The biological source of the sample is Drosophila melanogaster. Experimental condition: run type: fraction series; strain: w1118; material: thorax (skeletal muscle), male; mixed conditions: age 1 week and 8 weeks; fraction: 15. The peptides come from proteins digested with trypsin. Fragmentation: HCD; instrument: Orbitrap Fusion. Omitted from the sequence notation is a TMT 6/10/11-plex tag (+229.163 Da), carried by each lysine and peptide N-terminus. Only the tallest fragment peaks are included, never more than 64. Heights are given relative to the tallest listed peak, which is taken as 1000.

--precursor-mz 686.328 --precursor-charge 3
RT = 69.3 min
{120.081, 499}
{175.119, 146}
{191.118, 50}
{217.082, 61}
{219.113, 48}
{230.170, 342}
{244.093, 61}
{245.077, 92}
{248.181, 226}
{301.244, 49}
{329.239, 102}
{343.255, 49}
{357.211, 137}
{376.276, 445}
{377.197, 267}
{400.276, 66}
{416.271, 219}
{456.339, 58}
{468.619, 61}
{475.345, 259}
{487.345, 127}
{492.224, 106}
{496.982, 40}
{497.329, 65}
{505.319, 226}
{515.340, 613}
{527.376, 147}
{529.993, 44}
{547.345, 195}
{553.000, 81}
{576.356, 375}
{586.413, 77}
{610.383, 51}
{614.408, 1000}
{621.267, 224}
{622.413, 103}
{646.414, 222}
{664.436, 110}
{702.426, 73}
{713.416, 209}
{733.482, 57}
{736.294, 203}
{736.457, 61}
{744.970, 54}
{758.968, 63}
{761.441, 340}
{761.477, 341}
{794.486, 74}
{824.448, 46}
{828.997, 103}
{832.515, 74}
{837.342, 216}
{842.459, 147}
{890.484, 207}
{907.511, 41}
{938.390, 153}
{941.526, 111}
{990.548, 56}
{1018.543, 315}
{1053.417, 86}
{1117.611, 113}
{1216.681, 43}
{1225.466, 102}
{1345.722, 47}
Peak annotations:
| m/z | ion |
|---|---|
| 175.119 | y1+ +R |
| 377.197 | y3+ +AM |
| 492.224 | y4+ +D |
| 621.267 | y5+ +E |
| 736.294 | y6+ +D |
| 837.342 | y7+ +T |
| 938.390 | y8+ +T |
| 1053.417 | y9+ +D |
| 1225.466 | y11+ +GD |
| 329.239 | b1+ +V |
| 416.271 | b2+ +S |
| 515.340 | b3+ +V |
| 614.408 | b4+ +V |
| 761.477 | b5+ +F |
| 832.515 | b6+ +A |
| 497.329 | b3-H2O+ |
| 301.244 | a1+ |
| 487.345 | a3+ |
| 586.413 | a4+ |
| 733.482 | a5+ |
| 191.118 | internal FA-CO |
| 217.082 | internal DT |
| 219.113 | internal FA |
| 244.093 | internal AGD |
| 245.077 | internal DE |
| 120.081 | immonium F |
| 230.170 | whole tag |
Proposed peptide: VSVVFAGDDTTDEDAMR (99%)
PTMs: only the fixed ones
Elemental formula: C83[13C]4H138N21[15N]O33S
Theoretical neutral mass: 2055.9622 Da
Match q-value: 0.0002
Taxon: Drosophila melanogaster
Residues the ladder does not order: G7-D8, A15-M16